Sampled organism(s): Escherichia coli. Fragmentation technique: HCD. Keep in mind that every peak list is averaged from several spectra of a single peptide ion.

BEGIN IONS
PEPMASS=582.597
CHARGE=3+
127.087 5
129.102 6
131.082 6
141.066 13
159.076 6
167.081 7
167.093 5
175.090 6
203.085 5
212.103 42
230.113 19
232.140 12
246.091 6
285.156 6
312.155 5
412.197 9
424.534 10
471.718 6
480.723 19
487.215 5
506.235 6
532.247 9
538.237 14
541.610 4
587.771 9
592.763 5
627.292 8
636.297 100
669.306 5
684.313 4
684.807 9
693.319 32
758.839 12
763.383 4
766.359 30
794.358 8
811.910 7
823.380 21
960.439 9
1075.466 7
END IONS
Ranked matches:
* GTAMNPVDH[Carbamidomethyl]PHGGGEGR (moderate, 65%)
* GTAMNPVDHPH[Carbamidomethyl]GGGEGR (very weak, 30%)
The fragments leave the site open.
Protein match: Large ribosomal subunit protein uL2 (rplB, P60422); Location: 222-238; Organism: Escherichia coli
Fragment ions for the leading candidate: 212.10 b3-H2O | 766.36 y8 | 230.11 b3 | 480.72 y9++ | 538.24 y10++ | 141.07 b2-H2O | 232.14 y2 | 758.84 y14++ | 960.44 y9 | 587.77 y11++ | 532.25 y6 | 794.36 y15++ | 1075.47 y10 | 159.08 b2 | 175.09 internal AM-CO | 471.72 y9-H2O++ | 246.09 internal MN | 506.24 y14+++ | 131.08 a2 | 312.16 internal PVD | 669.31 y7 | 203.09 internal AM